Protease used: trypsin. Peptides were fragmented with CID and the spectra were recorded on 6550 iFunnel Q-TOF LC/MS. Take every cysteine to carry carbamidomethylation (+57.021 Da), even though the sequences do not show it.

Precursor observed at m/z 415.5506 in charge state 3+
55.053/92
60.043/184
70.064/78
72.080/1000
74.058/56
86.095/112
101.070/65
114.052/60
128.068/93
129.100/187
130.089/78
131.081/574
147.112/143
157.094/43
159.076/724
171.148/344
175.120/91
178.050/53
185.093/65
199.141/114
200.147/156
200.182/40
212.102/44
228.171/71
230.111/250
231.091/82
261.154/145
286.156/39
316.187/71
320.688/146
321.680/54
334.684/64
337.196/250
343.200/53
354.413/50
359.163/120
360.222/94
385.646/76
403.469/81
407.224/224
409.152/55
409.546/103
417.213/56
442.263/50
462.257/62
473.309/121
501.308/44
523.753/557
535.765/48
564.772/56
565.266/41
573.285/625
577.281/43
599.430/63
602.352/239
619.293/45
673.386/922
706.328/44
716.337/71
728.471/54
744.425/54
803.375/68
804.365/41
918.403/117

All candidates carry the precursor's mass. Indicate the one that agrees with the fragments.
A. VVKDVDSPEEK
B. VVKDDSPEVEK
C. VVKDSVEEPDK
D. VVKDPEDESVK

D

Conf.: near certain
Interpreted peaks: imm. S = 60.043, imm. P = 70.064, imm. V = 72.080, y(1)-H2O+ = 129.100, y(1)+ = 147.112, a(2)+ = 171.148, b(2)+ = 199.141, y(2)-H2O+ = 228.171, b(5)-H2O++ = 261.154, y(3)-NH3+ = 316.187, b(6)++ = 334.684, p-H2O+++ = 409.546, b(4)+ = 442.263, y(4)+ = 462.257, y(9)++ = 523.753, y(10)-NH3++ = 564.772, y(10)++ = 573.285, y(5)+ = 577.281, y(6)+ = 706.328, y(7)+ = 803.375, y(8)+ = 918.403